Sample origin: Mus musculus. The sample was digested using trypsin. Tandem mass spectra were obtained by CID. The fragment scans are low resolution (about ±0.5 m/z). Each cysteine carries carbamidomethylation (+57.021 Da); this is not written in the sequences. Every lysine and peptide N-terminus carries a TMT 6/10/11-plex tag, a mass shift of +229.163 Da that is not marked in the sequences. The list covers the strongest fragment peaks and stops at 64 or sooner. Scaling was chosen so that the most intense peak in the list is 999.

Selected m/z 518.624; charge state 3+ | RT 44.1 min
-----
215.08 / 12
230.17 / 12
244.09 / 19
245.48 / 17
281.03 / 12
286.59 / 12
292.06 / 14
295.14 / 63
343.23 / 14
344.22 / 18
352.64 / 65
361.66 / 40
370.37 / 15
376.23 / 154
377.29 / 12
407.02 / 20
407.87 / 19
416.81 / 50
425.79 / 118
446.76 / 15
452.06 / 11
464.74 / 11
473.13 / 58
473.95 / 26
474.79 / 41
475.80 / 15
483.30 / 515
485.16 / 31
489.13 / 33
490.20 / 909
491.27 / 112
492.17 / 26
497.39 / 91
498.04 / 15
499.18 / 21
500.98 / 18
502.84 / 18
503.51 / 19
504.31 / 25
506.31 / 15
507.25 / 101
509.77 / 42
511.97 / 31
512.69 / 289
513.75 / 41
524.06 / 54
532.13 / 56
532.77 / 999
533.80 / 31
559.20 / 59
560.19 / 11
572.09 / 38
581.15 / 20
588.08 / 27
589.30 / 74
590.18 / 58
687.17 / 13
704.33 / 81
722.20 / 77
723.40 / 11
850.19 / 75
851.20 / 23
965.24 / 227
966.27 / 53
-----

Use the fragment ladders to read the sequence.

The neutral mass of the precursor (m/z 518.624, 3+) is 1552.850 Da.

y series, read from the C-terminus, beginning at water plus a proton (19.018):
y1 376.23: +357.21 = K(+229.16)
y2 490.20: +113.97 = N
y3 589.30: +99.10 = V
y4 704.33: +115.03 = D
Gap from the last y ion to MH+: 849.53 = a gap (residues unknown)

The b ions, taken from the N-terminus, build up from a proton (1.007):
b? 559.20: +558.19 = a gap (residues unknown)
b? 722.20: +163.00 = Y
b? 850.19: +127.99 = Q
b? 965.24: +115.05 = D
Step from the final b ion to the whole peptide (MH+ - H2O): 570.61 = a gap (residues unknown)

These singly charged ions give only part of the sequence: [558.19]YQDVNK.

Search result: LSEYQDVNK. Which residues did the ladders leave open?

558.19 = (tmt)-LSE (calculated 558.322)
Peptide mass: 1552.850 Da (calculated).

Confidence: almost certain
Assignments: 295.14 is y3++, 361.66 is b4++, 376.23 is y1+, 377.29 is y1+ iso1, 425.79 is b5++, 473.13 is y2-NH3+, 483.30 is b6++, 489.13 is y6-H2O++, 490.20 is y2+, 491.27 is y2+ iso1, 512.69 is prec-H2O+++, 532.77 is b7++, 559.20 is b3+, 560.19 is b3+ iso1, 589.30 is y3+, 704.33 is y4+, 722.20 is b4+, 850.19 is b5+, 851.20 is b5+ iso1, 965.24 is b6+, 966.27 is b6+ iso1